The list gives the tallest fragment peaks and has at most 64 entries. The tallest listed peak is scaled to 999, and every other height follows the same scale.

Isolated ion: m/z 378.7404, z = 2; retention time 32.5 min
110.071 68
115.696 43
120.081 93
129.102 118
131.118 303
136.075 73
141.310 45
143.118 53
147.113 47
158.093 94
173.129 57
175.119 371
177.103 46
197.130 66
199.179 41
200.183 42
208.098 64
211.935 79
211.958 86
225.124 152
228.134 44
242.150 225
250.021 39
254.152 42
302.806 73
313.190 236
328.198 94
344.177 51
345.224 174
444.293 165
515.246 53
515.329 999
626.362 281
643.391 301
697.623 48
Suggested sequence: LQAVGLR (95%)
Modified residues: none
Elemental formula: C33H61N11O9
Calculated monoisotopic mass: 755.4654 Da
Mass error: +1.2 ppm
Intensity explained: 66%
Backbone bonds with an ion: 5 of 6
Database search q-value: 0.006
Neutral mass: 755.466 Da
Residues the ladder does not order: G5-L6
Peak identities:
175.119: y1
345.224: y3
444.293: y4
515.329: y5
643.391: y6
242.150: b2
313.190: b3
158.093: y1-NH3
328.198: y3-NH3
626.362: y6-NH3
225.124: b2-NH3
228.134: internal-AVG

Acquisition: The proteins had been digested by trypsin.